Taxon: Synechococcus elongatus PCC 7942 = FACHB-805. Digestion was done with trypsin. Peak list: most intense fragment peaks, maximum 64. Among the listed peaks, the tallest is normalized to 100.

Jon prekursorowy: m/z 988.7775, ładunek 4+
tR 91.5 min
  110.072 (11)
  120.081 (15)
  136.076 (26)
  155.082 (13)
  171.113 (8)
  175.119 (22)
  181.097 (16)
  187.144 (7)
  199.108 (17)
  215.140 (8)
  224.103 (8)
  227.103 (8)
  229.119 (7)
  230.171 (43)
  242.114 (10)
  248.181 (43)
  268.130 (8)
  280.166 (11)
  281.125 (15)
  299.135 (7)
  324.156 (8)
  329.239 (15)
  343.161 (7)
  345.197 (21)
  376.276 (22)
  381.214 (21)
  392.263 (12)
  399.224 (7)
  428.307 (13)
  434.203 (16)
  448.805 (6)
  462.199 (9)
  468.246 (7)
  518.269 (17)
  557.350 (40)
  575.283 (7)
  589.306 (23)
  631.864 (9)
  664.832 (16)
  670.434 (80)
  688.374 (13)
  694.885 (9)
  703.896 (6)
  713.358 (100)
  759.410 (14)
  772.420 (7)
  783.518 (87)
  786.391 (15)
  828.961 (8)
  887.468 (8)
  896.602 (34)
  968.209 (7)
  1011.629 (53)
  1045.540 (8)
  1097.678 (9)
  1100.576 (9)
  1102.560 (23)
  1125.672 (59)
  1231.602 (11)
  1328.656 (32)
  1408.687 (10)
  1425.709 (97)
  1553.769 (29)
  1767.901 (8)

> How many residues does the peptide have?
Length: 38 residues.

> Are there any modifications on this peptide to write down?
Yes. Present: a TMT 6/10/11-plex tag on the N-terminus.

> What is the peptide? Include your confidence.
1. (tmt)-VVEIIIDNPGSGYITSPTVTIGAPPEGGTQAVAGTANR [0.99]

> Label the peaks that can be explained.
imm. Y 136.08, internal-PG 155.08, internal-IG 171.11, y1 175.12, internal-PT-H2O 181.10, internal-IT-CO 187.14, internal-PT 199.11, internal-IT 215.14, internal-PGS-H2O 224.10, internal-PE 227.10, internal-VE 229.12, whole tag 230.17, internal-PGS 242.11, internal-PGSG 299.14, internal-PPE 324.16, b1 329.24, internal-IDN 343.16, internal-ITSP 399.22, b2 428.31, internal-PGSGY 462.20, y5 518.27, b3 557.35, internal-PGSGYI 575.28, y6 589.31, y14^2 664.83, b4 670.43, y7 688.37, y15^2 713.36, y8 759.41, b5 783.52, y9 887.47, b6 896.60, b7 1011.63, y11 1045.54, a8 1097.68, y12 1102.56, b8 1125.67, y13 1231.60, y14 1328.66, y15-NH3 1408.69, y15 1425.71, y17 1553.77, y19 1767.90